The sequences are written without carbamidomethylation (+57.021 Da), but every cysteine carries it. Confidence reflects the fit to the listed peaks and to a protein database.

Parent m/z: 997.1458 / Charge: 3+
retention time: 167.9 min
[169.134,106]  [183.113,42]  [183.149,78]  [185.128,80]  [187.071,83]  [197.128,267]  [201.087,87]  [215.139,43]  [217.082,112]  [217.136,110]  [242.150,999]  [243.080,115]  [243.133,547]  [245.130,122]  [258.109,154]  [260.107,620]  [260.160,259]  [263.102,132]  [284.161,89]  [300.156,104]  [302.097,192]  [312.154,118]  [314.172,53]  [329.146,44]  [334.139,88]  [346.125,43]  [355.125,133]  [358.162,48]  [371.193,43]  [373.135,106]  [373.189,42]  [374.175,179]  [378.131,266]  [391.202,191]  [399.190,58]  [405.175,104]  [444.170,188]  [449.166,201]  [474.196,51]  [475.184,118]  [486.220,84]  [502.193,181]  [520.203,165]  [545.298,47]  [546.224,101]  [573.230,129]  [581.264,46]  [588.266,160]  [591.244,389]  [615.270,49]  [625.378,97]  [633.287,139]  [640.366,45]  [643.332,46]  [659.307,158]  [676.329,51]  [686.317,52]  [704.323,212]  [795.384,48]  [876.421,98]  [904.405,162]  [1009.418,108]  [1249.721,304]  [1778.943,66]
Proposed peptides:
  AAFDDAIAELDTLSEESYKDSTLIMQL | highly likely
Matched intensity: 50% | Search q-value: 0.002 | Order not fixed by the main ion series: A1-D4, A8-E9, L10-I24, Q26-L27
Annotation: y2-H2O+ 242.150, y2-NH3+ 243.133, y2+ 260.160, int(DAI) 300.156, int(DDA) 302.097, int(IAE) 314.172, int(AFD) 334.139, int(SEE) 346.125, int(ELD) 358.162, int(DAIA) 371.193, y3-H2O+ 373.189, y3-NH3+ 374.175, int(FDD) 378.131, y3+ 391.202, b4+ 405.175, int(AFDD) 449.166, b5-H2O+ 502.193, b5+ 520.203, b6-H2O+ 573.230, b6+ 591.244, a7+ 676.329, b7-H2O+ 686.317, b7+ 704.323, b9+ 904.405

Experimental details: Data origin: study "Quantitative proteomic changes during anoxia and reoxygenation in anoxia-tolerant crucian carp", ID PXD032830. Experimental condition: organism: Carassius carassius. Protease used: trypsin. For these measurements the instrument was Q Exactive.